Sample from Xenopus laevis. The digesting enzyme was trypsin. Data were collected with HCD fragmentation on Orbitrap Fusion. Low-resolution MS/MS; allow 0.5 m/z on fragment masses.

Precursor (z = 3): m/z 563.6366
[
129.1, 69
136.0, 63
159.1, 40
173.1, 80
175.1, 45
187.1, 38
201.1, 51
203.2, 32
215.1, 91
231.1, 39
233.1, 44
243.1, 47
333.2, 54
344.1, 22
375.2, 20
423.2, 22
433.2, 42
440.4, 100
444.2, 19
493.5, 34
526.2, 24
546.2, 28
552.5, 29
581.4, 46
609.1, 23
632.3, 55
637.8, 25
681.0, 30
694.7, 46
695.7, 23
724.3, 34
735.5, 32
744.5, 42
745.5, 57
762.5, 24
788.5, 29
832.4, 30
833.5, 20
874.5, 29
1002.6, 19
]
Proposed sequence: LETELTQLEEKVEK
How sure: 99%
Next best: none
Mods: none
Chemical formula: C73H125N17O28
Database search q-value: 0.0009
Observed mass: 1687.888 Da
Residues the ladder does not order: L8-E9, E10-K11, V12-K14
Fragment matches: 375.2 = y_3 +VEK, 632.3 = y_5 +EK, 874.5 = y_7 +LE, 1002.6 = y_8 +Q, 552.5 = y_9++ +T, 609.1 = y_10++ +L, 724.3 = y_12++ +TE, 788.5 = y_13++ +E, 526.2 = y_13+++, 243.1 = b_2 +LE, 344.1 = b_3 +T, 129.1 = y_1-H2O, 215.1 = a_2